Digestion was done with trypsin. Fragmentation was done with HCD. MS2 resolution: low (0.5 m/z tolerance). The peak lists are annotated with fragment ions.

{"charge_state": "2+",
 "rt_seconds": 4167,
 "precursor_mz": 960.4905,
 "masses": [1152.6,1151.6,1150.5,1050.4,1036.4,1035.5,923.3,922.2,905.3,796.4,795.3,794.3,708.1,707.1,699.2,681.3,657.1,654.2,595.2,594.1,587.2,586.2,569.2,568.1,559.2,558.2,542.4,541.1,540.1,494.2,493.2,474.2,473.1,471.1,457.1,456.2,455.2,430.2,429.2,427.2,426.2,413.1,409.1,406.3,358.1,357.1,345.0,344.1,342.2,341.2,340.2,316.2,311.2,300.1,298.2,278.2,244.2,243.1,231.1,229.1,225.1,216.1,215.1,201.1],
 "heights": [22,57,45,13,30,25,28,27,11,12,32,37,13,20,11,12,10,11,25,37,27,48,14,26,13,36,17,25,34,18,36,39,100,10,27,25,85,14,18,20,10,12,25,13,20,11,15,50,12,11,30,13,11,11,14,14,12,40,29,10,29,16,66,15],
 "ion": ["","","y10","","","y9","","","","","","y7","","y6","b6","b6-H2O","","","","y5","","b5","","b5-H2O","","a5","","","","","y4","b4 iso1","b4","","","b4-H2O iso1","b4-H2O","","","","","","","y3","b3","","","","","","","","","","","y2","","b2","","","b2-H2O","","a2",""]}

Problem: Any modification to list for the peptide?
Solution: No, there is none to report.

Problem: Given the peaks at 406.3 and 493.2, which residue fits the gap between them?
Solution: The two peaks differ by 86.9; this matches serine (S), residue mass 87.0.

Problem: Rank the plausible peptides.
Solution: EIDDILADLQSLTSQMK [near certain, 99%]

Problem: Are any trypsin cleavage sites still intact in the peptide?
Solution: None were missed.

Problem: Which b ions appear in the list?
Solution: b2, b3, b4, b5 and b6.

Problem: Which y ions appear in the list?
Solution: y2, y3, y4, y5, y6, y7, y9 and y10.